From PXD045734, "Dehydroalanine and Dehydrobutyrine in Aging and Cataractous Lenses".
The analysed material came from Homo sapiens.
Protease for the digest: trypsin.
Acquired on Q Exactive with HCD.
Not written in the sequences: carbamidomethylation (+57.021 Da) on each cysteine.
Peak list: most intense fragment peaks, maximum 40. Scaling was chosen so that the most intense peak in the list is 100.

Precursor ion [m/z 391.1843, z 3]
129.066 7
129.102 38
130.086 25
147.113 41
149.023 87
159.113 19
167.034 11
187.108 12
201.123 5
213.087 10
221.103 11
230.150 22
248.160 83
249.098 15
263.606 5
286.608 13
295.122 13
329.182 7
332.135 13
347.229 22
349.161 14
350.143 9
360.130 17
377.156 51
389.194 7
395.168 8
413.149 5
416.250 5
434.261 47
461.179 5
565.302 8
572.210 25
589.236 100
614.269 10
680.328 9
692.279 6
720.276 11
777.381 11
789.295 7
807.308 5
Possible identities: {"EQHPDMSVTK": 0.99}
Modifications: none
Error: -2.4 ppm
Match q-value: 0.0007
Order taken from the database: E1-H3
Assigned peaks:
  129.102 y1-H2O
  130.086 y1-NH3
  147.113 y1
  159.113 int. SV-CO
  187.108 int. SV
  201.123 int. VT
  213.087 int. PD
  230.150 y2-H2O
  248.160 y2
  295.122 b5-H2O^2+
  347.229 y3
  350.143 int. HPD
  377.156 b3-H2O
  389.194 y7^2+
  395.168 b3
  416.250 y4-H2O
  434.261 y4
  565.302 y5
  589.236 b5-H2O
  680.328 y6
  720.276 b6-H2O
  777.381 y7
  807.308 b7-H2O